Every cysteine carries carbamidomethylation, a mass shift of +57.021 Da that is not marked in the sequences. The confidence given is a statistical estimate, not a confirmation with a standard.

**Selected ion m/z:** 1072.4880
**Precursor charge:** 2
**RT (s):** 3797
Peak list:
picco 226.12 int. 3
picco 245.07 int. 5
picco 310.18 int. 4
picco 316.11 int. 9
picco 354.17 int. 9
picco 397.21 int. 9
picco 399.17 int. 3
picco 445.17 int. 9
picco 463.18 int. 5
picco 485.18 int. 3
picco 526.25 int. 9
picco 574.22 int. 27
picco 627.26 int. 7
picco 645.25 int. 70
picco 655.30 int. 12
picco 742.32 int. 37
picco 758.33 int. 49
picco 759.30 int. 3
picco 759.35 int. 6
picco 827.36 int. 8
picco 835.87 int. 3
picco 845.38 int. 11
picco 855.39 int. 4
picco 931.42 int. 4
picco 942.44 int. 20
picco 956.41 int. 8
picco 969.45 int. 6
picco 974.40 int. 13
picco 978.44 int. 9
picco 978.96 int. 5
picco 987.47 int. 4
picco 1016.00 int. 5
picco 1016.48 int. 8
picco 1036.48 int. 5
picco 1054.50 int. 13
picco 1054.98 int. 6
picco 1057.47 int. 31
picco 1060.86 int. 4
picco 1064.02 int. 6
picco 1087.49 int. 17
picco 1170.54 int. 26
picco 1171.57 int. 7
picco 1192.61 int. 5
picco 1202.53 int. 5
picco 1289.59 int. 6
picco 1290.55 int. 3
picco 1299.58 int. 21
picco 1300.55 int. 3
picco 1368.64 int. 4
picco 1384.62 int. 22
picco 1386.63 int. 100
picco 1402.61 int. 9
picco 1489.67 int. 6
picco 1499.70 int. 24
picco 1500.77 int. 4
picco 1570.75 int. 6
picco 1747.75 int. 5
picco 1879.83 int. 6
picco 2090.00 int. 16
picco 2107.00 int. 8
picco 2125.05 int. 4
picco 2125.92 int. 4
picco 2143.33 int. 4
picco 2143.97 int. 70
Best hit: [Gln->pyro-Glu]-QAFDEAISELDSLSEESYK
Chance of being right: 0.90
Formula: C93H138N20O38 | Calculated mass: 2142.9481 Da | Intensity explained: 68% | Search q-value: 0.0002 | Precursor neutral mass: 2142.961 Da | Residues the ladder does not order: Q1-D4, S12-L13, Y18-K19
Interpreted peaks:
y2: 310.18
internal-DEA: 316.11
y3: 397.21
b4: 445.17
y4: 526.25
b5: 574.22
b6: 645.25
y5: 655.30
y6: 742.32
b7: 758.33
b8-H2O: 827.36
b8: 845.38
y8: 942.44
b9-H2O: 956.41
b9: 974.40
y9: 1057.47
b10: 1087.49
y10: 1170.54
b11: 1202.53
y11: 1299.58
y12-H2O: 1368.64
b13-H2O: 1384.62
y12: 1386.63
b13: 1402.61
b14: 1489.67
y13: 1499.70
y14: 1570.75
b16: 1747.75

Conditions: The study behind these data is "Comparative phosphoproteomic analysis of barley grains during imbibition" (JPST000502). Sample details: organism: Hordeum vulgare; strain: Golden Promise; material: embryo; extract: phosphopeptide enrichment (HAMMOC, titania). Digestion: trypsin. These spectra were measured on TripleTOF 5600.